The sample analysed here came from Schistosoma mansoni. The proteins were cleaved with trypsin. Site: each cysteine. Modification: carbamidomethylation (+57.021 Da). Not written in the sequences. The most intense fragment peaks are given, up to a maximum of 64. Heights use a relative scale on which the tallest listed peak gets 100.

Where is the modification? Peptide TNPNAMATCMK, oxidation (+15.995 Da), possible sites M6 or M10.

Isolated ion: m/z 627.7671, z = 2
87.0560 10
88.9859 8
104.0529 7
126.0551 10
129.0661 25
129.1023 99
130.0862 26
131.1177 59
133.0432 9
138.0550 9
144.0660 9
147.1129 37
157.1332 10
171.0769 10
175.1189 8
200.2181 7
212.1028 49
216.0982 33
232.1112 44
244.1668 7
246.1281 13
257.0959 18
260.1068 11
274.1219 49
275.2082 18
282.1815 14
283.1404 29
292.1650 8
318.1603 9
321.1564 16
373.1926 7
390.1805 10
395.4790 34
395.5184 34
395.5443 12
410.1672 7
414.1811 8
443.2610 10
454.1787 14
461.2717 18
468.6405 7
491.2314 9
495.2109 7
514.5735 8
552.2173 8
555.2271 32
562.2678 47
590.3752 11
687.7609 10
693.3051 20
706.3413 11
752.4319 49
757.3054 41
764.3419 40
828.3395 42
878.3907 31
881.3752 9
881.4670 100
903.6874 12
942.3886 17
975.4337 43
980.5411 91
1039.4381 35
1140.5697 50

M10, not M6, is consistent with y3 at 454.1787 and y4 at 555.2271. The answer is M10, corresponding to TNPNAMATCM[Oxidation]K.

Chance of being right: 99%
Ion assignments:
- 87.0560: imm(N)
- 104.0529: imm(M)
- 129.1023: y1-H2O
- 130.0862: y1-NH3
- 133.0432: imm(C(cam))
- 147.1129: y1
- 216.0982: b2
- 390.1805: y3-CH4SO
- 410.1672: b4-NH3
- 454.1787: y3
- 491.2314: y4-CH4SO
- 555.2271: y4
- 562.2678: y5-CH4SO
- 693.3051: y6-CH4SO
- 757.3054: y6
- 764.3419: y7-CH4SO
- 828.3395: y7
- 878.3907: y8-CH4SO
- 942.3886: y8
- 975.4337: y9-CH4SO
- 1039.4381: y9